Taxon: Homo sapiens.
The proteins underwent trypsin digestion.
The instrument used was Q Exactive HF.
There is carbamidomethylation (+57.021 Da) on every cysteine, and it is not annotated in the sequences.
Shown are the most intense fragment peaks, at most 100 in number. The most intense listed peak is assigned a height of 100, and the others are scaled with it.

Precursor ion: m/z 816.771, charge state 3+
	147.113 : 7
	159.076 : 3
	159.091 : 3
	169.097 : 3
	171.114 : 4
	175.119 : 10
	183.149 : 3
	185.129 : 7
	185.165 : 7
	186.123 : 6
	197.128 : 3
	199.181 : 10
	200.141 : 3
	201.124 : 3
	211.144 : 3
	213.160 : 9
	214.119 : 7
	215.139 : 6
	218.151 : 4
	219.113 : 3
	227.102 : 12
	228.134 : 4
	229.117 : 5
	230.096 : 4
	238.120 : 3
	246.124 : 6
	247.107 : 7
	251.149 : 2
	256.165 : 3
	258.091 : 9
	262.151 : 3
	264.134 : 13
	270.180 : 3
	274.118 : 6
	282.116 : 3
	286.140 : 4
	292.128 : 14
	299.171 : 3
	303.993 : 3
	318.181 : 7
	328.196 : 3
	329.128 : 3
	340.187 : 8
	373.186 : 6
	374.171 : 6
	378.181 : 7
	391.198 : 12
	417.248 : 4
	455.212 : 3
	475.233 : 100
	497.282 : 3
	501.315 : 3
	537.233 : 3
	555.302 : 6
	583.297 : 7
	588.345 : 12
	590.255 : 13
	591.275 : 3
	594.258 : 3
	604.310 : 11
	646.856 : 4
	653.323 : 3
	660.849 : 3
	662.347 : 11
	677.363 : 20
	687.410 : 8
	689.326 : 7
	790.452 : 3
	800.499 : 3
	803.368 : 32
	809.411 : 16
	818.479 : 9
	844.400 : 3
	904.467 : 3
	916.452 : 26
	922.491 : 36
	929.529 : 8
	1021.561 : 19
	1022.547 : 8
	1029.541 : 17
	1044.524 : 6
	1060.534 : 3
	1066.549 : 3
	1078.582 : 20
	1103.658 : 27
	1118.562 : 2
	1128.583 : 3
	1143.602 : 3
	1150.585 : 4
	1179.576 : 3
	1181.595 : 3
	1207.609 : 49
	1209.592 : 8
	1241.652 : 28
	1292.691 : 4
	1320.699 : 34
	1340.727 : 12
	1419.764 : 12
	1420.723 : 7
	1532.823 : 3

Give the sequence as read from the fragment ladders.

The neutral mass of the precursor (m/z 816.771, 3+) is 2447.291 Da.

From a start of water plus a proton (19.018), the y ions read from the C-terminal end:
y1 147.113: +128.095 = K
y2 218.151: +71.038 = A
y3 378.181: +160.030 = C(+57.02)
y4 475.233: +97.052 = P
y5 590.255: +115.022 = D
y6 689.326: +99.071 = V
y7 803.368: +114.042 = N
y8 916.452: +113.084 = L/I
y9 1029.541: +113.089 = L/I
Difference between MH+ and the last y ion: 1418.76 = a gap of unknown composition

Beginning at a proton (1.007), read the b ions from the N-terminus:
b2 219.113: +218.106 = a gap that fits A + F (order open)
b 583.297: +364.184 = a gap of unknown composition
b 922.491: +339.194 = a gap of unknown composition
b 1021.561: +99.070 = V
b 1150.585: +129.024 = E
b 1207.609: +57.024 = G
b 1320.699: +113.090 = L/I
b 1419.764: +99.065 = V

Sequence with mass gaps: <218.106><364.184><339.194>VEGLVLLNVDPCAK. L = Leu or Ile.

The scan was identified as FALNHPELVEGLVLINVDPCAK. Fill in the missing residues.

The gap of 218.106 is FA, calculated 218.106.
The gap of 364.184 is LNH, calculated 364.186.
The gap of 339.194 is PEL, calculated 339.179.
Total: 2447.288 Da calculated, 2447.291 Da from the precursor.

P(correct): 99%
Peaks accounted for: {"y1+": 147.113, "y2+": 218.151, "y3+": 378.181, "y4+": 475.233, "y4++": 238.120, "y5+": 590.255, "y6+": 689.326, "y7+": 803.368, "y8+": 916.452, "y9+": 1029.541, "b2+": 219.113, "b5+": 583.297, "b8+": 922.491, "b9+": 1021.561, "b10+": 1150.585, "b11+": 1207.609, "b11++": 604.310, "b12+": 1320.699, "b12++": 660.849, "b13+": 1419.764, "b14+": 1532.823, "y2-H2O+": 200.141, "y2-NH3+": 201.124, "b6-H2O+": 662.347, "b8-H2O+": 904.467, "a5+": 555.302, "a12+": 1292.691, "internal-GL": 171.114, "internal-AL": 185.129, "internal-LV-CO": 185.165, "internal-NV-CO": 186.123, "internal-LV": 213.160, "internal-NV": 214.119, "internal-PE": 227.102, "internal-LN": 228.134, "internal-VE": 229.117, "internal-PC-CO": 230.096, "internal-PC": 258.091, "internal-GLV": 270.180, "internal-VEG": 286.140, "internal-ALN": 299.171, "internal-PCA": 329.128, "internal-PEL": 340.187}